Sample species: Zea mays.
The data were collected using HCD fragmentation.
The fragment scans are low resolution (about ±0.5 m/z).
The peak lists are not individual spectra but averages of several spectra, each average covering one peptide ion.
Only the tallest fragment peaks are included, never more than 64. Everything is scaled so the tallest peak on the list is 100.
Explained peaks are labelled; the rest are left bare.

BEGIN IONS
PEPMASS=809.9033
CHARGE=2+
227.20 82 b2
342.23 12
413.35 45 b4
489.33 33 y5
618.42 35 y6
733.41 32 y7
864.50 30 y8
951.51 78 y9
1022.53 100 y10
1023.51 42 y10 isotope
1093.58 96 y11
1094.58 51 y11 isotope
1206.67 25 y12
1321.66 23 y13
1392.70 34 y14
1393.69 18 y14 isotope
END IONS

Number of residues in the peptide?
It has 16 residues.

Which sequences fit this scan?
1) LLADLAASMDEGDVAK	very high

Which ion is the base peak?
Ion: y10. m/z: 1022.53. Corresponds to the last 10 residues (ASMDEGDVAK), charge 1+.